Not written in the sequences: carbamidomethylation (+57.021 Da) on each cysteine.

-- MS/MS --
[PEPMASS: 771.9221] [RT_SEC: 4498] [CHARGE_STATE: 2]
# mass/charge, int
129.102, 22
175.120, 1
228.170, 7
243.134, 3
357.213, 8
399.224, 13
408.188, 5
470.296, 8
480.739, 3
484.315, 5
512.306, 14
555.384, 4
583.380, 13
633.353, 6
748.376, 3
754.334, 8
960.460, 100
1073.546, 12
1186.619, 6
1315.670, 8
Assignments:
ion	m/z
y1	175.120
y5	633.353
y6	748.376
y8	960.460
y8(2+)	480.739
y9	1073.546
y10	1186.619
y11	1315.670
b2	228.170
b3	357.213
b4	470.296
b5	583.380
a5	555.384
EL internal	243.134
KELI internal	484.315
First choice: VKELIPDDAHLHR, probability 0.99
PTMs: none
Chemical formula: C68H111N21O20
Theoretical neutral mass: 1541.8314 Da
Share of listed intensity explained: 75%
Backbone bonds with an ion: 7 of 12
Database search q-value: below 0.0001
From protein: Urocanate hydratase (hutU, Q88CZ6)
Species: Pseudomonas putida
Precursor neutral mass: 1541.830 Da
Order not shown by the fragments: V1-K2, P6-D7, A9-H12

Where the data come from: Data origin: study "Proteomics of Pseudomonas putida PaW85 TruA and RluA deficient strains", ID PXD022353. The analysed material came from Pseudomonas putida KT2440. Recorded for this sample: strain: PaW85 (KT2440 isogenic); material: whole cells; genotype: truA deletion; medium: M9 glucose + casamino acids; time: mid-log phase. Enzymatic digestion was performed using trypsin. Instrument | LTQ Orbitrap XL.